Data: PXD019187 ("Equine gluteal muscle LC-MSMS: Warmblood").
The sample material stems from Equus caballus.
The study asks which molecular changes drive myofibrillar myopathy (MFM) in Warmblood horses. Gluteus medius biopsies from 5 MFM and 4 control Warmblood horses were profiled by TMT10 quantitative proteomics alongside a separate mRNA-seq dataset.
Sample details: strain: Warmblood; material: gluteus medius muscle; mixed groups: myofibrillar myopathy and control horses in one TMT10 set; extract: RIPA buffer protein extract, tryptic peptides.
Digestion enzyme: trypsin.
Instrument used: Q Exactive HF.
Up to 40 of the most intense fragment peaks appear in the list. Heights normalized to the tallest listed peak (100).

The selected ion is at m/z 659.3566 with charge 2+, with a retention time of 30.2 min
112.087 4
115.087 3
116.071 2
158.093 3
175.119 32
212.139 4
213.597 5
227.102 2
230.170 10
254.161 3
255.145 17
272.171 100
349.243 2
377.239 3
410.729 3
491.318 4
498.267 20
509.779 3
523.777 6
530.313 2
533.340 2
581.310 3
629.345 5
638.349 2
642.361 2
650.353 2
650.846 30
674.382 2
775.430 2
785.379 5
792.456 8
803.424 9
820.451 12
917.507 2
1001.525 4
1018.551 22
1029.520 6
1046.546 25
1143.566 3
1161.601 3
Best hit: (+229.16)-FRGTEPEPR
Assignment confidence: 0.99
Close rivals: nothing close
PTMs: a TMT 6/10/11-plex tag on the N-terminus
Mass error: -4.1 ppm
Matched intensity: 88%
Bonds covered: 6 of 8
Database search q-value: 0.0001
From protein: Sulfurtransferase (MPST, A0A9L0RW88)
Residues whose order the peaks leave open: G3-E5
Fragment matches:
| m/z | ion |
|---|---|
| 112.087 | imm(R-NH3) |
| 158.093 | y1-NH3 |
| 175.119 | y1 |
| 227.102 | int. EP |
| 230.170 | intact tag |
| 254.161 | y2-H2O |
| 255.145 | y2-NH3 |
| 272.171 | y2 |
| 349.243 | a1 |
| 377.239 | b1 |
| 410.729 | b5^2 |
| 498.267 | y4 |
| 523.777 | b7^2 |
| 533.340 | b2 |
| 650.353 | p-H2O^2 |
| 650.846 | p-NH3^2 |
| 674.382 | b4-NH3 |
| 785.379 | y7 |
| 792.456 | a5 |
| 803.424 | b5-NH3 |
| 820.451 | b5 |
| 917.507 | b6 |
| 1018.551 | a7 |
| 1029.520 | b7-NH3 |
| 1046.546 | b7 |